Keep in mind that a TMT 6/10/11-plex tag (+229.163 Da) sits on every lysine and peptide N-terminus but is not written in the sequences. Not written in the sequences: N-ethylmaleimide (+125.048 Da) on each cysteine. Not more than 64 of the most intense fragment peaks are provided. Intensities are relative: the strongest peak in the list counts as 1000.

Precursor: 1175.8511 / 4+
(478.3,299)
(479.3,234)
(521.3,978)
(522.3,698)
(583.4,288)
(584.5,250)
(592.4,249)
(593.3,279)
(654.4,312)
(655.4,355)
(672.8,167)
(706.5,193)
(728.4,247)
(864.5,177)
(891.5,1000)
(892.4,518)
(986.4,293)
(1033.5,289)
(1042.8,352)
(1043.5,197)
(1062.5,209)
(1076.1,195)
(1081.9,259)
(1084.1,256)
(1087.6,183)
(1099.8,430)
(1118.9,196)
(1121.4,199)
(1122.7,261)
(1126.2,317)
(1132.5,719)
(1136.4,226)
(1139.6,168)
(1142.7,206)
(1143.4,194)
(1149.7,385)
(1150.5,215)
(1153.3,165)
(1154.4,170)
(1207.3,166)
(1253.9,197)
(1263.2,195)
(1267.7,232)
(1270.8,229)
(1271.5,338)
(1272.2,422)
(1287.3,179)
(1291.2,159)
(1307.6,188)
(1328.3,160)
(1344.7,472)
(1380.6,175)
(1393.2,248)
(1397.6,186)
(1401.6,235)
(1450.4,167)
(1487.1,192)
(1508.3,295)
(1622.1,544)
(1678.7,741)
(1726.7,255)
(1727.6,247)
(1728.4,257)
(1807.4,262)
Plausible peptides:
- ALSGGLYPVSAVLCDDEIMLTIKPGEHGSTYGGN[+0.9840]PLGCR | 80%
Ion assignments:
b7 891.5
y27 2+ 1678.7
y26 2+ 1622.1
b7 isotope 892.4
b12 1344.7
y18 2+ 1099.8
y21 2+ 1272.2
y12 2+ 654.4
y25 2+ 1508.3
y30 2+ 1807.4
y28 2+ 1728.4
y23 2+ 1393.2
b6 728.4
y32 3+ 1270.8
y9 1062.5
y21-H2O 2+ 1263.2
y12 1307.6
b9 1087.6
b32 3+ 1287.3
y16 2+ 864.5

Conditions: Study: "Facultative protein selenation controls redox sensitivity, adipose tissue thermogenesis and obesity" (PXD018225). The sample is from Mus musculus. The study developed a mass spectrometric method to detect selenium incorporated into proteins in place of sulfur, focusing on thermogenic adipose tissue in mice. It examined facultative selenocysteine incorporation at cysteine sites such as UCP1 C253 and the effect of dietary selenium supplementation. Protein digestion was performed with trypsin. Setup: LTQ Orbitrap Velos, CID. Fragments were measured at unit resolution, so match them within 0.5 m/z.